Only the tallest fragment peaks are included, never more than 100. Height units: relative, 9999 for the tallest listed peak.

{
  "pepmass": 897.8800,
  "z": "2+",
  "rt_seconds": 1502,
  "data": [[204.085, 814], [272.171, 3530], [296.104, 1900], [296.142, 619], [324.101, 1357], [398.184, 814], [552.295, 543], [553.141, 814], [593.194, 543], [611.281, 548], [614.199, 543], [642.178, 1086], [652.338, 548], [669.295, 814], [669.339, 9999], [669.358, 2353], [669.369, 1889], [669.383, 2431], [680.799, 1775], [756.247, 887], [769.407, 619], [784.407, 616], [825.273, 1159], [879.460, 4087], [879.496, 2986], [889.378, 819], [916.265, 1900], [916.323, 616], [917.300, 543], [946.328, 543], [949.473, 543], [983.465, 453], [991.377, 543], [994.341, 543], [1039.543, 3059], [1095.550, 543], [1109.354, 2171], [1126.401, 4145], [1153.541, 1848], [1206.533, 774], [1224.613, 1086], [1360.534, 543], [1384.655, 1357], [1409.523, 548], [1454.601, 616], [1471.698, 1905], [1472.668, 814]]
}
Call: C(cam)YSC(cam)ANC(cam)PIPWNPR
Confidence: 0.99
Modifications: carbamidomethylation on C1, carbamidomethylation on C4 and carbamidomethylation on C7
Calculated monoisotopic mass: 1793.7436 Da
Mass error: +1.0 ppm
Explained intensity: 47%
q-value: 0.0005
Protein: Snake toxin/toxin-like domain-containing protein (T265_12804, A0A075AIY4)
Taxon: Opisthorchis viverrini
Order taken from the database: C1-Y2, S3-C4, P8-I9, P10-W11, P13-R14
Fragment assignments: 272.17 is y2, 296.10 is a2, 324.10 is b2, 553.14 is b4-H2O, 669.34 is y5, 756.25 is b6, 879.50 is y7, 889.38 is parent-NH3(2+), 916.27 is b7, 1126.40 is b9, 1153.54 is y9, 1224.61 is y10, 1409.52 is b11, 1454.60 is y12-NH3

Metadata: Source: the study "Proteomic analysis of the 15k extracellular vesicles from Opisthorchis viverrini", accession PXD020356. Species sampled: Opisthorchis viverrini. Conditions of this sample: material: extracellular vesicles pelleting at 15,000 g (microvesicles); extract: EV cargo (luminal) proteins. Proteins were proteolysed with trypsin. Instrument | TripleTOF 6600.